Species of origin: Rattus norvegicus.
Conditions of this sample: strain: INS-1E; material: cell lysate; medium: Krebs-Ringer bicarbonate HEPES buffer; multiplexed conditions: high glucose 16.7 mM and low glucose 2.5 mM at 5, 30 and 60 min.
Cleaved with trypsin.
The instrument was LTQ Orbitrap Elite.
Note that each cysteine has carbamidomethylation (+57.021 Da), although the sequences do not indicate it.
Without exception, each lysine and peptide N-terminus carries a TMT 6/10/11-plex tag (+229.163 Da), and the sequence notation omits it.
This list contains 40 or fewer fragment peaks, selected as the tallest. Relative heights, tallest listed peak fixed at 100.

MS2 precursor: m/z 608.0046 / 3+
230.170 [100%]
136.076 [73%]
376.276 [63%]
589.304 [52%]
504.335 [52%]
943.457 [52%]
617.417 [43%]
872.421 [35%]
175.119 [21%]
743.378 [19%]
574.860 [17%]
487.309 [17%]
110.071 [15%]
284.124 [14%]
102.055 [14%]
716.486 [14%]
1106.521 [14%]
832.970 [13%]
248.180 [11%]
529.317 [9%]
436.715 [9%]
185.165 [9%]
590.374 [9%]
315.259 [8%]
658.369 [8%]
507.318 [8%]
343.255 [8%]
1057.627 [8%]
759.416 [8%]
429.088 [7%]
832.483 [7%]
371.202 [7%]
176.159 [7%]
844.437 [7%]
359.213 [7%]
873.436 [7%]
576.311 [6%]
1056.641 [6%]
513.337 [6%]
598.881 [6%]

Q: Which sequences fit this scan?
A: ETEPGEAYVIQK
Certainty: 99%

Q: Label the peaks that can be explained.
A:
* 376.276 = y1
* 504.335 = y2
* 617.417 = y3
* 716.486 = y4
* 359.213 = b1
* 589.304 = b3
* 743.378 = b5
* 872.421 = b6
* 943.457 = b7
* 1106.521 = b8
* 487.309 = y2-NH3
* 284.124 = int. EPG
* 102.055 = imm(E)
* 136.076 = imm(Y)
* 230.170 = whole tag

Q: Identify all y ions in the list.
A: y1, y2, y3 and y4.

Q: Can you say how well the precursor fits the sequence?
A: -0.3 ppm, based on a calculated m/z of 608.0048.

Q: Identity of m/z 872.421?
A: The signal at m/z 872.421 corresponds to b6, namely the first 6 residues (ETEPGE), charge 1+.

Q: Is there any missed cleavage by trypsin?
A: Zero.